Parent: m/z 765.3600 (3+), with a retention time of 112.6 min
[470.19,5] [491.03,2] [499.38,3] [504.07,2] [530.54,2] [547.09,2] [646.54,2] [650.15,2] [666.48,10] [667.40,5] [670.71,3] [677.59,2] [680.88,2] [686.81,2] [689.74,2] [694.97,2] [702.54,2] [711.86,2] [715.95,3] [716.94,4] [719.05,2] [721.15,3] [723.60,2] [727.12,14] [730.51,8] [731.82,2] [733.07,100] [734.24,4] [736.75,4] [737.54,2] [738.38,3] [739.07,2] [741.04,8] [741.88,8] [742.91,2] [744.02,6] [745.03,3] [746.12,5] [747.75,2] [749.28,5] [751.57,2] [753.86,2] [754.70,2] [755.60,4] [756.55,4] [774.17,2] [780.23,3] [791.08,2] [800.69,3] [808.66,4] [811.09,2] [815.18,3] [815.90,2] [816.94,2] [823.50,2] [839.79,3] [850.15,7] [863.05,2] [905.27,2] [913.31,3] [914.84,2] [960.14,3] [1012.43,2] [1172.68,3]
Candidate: [TMT6plex]-AES[Phospho]FPGHSC[Carbamidomethyl]GFAAPVPPTR
Assignment confidence: toss-up, 50%
Alternative assignments: [TMT6plex]-AESFPGHS[Phospho]C[Carbamidomethyl]GFAAPVPPTR [toss-up, 50%]
These differ only in where the modification sits.
Taxon: Mus musculus
Observed mass: 2293.058 Da
Peak labels, taking the likeliest candidate: 470.19 is y_4; 499.38 is b_3-H3PO4; 666.48 is y_6; 667.40 is y_6 13C; 694.97 is b_11-H3PO4++; 727.12 is y_14++; 730.51 is b_12-H3PO4++; 733.07 is precursor-H3PO4+++; 1012.43 is y_10; 1172.68 is y_11

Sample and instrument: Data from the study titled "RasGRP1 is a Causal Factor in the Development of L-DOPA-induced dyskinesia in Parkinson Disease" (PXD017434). The biological material was derived from Mus musculus. Sample conditions: material: striatum; treatment: L-DOPA; extract: phosphopeptide enrichment (Fe-NTA). Peptides were produced with trypsin as the protease. Peptides were fragmented with CID and the spectra were recorded on Orbitrap Fusion. The fragment scans are low resolution (about ±0.5 m/z).